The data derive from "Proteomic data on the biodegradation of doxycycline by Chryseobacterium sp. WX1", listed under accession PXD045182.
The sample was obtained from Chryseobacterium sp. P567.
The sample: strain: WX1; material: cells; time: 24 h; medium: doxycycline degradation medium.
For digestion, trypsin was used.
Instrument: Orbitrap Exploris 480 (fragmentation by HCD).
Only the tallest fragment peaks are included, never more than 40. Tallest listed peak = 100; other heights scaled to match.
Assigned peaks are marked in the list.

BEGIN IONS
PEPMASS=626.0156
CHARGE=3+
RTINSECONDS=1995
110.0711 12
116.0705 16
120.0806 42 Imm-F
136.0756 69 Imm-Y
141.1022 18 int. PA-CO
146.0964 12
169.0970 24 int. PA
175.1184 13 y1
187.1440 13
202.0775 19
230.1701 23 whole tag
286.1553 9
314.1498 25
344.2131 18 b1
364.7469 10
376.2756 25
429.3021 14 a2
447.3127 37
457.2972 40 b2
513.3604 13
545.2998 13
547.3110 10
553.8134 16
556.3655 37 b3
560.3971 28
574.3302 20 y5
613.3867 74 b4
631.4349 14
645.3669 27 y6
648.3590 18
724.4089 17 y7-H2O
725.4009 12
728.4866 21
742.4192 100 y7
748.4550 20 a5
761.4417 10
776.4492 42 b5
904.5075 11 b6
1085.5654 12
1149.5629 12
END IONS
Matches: {"[TMT6plex]-NIVGYQT[Dehydrated]FPATIQGR": "strong, 90%"}
Modifications: a TMT 6/10/11-plex tag on the N-terminus and dehydration on T7 | Elemental formula: C83[13C]4H135N22[15N]O23 | Mass error: +2.3 ppm | Cleavages seen: 10 of 14 | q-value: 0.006 | Observed mass: 1875.025 Da | Order taken from the database: T7-F8, T11-G14